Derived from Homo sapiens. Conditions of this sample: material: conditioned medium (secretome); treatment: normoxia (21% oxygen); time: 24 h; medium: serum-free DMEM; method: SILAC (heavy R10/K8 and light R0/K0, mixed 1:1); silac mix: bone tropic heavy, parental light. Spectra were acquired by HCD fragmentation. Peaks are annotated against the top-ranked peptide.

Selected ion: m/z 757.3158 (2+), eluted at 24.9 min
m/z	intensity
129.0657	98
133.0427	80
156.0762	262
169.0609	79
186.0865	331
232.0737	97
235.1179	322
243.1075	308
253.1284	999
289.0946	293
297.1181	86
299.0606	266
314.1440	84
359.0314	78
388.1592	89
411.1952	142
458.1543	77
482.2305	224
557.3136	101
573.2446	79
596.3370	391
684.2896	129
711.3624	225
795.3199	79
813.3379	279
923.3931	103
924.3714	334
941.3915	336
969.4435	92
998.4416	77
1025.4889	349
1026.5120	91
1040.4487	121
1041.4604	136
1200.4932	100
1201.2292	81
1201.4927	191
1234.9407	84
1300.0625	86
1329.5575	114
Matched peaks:
y2: 253.1284
y9: 941.3915
y9-NH3: 924.3714
b2: 186.0865
y2-H2O: 235.1179
b3: 243.1075
int(GAC[+57.0215]): 289.0946
y8: 813.3379
y1: 156.0762
y5: 482.2305
y4: 411.1952
y10 iso1: 1041.4604
y7: 684.2896
y10: 1040.4487
y9-H2O: 923.3931
y11: 1200.4932
int(GA): 129.0657
int(AC[+57.0215]): 232.0737
b4-NH3: 297.1181
b4: 314.1440
C(cam) immonium: 133.0427
b6: 573.2446
y8-H2O: 795.3199
b2-NH3: 169.0609
First choice: GQGAC[+57.0215]VQESDASAPH [99%]
Modifications: carbamidomethylation on C5
Formula: C59H92N20O25S
Calculated mass: 1512.6263 Da
Intensity explained: 68%
Source protein: Insulin-like growth factor-binding protein 1 (IGFBP1, P08833)
Residues: 100-114
Organism: Homo sapiens
Residues the ladder does not order: G1-Q2, S9-D10, S12-A13